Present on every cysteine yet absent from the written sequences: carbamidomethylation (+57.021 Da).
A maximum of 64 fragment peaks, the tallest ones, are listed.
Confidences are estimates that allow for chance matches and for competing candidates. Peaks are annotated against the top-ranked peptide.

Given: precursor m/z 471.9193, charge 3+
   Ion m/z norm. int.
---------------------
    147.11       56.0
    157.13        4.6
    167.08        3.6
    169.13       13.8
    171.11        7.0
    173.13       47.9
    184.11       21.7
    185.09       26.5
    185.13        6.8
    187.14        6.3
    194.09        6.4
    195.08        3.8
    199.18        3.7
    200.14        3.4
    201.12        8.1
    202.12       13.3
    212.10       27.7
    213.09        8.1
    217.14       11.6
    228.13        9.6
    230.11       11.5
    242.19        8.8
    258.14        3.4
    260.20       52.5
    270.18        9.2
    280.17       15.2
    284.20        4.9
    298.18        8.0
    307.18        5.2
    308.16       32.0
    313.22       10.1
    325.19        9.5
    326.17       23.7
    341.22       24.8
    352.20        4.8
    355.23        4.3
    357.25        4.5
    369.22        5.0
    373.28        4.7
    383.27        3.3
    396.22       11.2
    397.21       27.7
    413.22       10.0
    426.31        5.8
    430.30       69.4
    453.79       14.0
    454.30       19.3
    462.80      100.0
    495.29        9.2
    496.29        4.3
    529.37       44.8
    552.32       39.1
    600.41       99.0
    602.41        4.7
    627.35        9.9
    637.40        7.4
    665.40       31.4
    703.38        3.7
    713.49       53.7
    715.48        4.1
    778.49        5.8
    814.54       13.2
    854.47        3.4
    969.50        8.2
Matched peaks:
y1	147.11
y3	413.22
y5	627.35
y7	854.47
y8	969.50
b2	201.12
y2-H2O	258.14
a2	173.13
Peptide call: SILMDNITIHEK
Match confidence: 0.90
Mods: none; Formula: C61H104N16O20S; Precursor mass error: +1.9 ppm; Matched intensity: 13%; Measured neutral mass: 1412.736 Da; Order not shown by the fragments: S1-I2, L3-M4, N6-I7, T8-I9, H10-E11

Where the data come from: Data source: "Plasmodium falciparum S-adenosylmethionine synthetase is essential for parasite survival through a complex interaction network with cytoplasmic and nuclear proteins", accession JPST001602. Conditions of this sample: organism: Plasmodium falciparum; strain: NF54; extract: streptavidin pull-down of biotinylated proteins; method: nanoLC-MS/MS Orbitrap Exploris 480 DDA positive mode. Proteins were proteolysed with trypsin. Tandem mass spectra were obtained by HCD.